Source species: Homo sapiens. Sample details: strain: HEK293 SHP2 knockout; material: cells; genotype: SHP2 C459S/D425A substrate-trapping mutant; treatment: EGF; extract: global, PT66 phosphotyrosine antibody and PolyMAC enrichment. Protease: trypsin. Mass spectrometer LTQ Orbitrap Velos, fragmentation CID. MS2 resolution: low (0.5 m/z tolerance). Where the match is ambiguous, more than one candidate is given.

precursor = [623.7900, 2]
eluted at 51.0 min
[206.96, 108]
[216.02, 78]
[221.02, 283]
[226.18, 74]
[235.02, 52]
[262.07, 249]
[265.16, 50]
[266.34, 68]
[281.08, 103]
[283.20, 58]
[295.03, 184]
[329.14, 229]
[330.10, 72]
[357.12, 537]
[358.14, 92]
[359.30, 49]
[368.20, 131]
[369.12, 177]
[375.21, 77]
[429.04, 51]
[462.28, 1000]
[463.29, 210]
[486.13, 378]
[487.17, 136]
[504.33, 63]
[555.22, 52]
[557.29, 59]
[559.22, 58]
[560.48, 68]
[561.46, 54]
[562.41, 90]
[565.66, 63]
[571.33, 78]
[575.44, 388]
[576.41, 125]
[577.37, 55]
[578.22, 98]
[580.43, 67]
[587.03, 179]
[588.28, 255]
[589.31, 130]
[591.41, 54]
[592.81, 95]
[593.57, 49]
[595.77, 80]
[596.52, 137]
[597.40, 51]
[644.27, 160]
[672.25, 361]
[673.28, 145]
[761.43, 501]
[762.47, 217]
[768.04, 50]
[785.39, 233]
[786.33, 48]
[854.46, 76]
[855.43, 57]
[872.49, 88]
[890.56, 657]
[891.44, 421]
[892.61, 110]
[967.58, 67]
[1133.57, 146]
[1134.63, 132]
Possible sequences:
1) LY[Phospho]EWISIDK	very high, 99%
Elemental formula: C56H84N11O19P; Monoisotopic mass: 1245.5683 Da; Mass error: -2.3 ppm; Matched intensity: 66%; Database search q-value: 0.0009; Organism: Homo sapiens
Peak assignments:
- 462.28: y4
- 890.56: y7
- 357.12: b2
- 761.43: y6
- 891.44: y7+i
- 575.44: y5
- 486.13: b3
- 672.25: b4
- 262.07: y2
- 785.39: b5
- 329.14: a2
- 762.47: y6+i
- 463.29: y4+i
- 644.27: a4
- 1133.57: y8
- 673.28: b4+i
- 487.17: b3+i
- 1134.63: y8+i
- 576.41: y5+i
- 358.14: b2+i
- 872.49: y7-H2O or b6
- 375.21: y3
- 854.46: b6-H2O
- 967.58: b7-H2O
- 557.29: y5-H2O
- 786.33: b5+i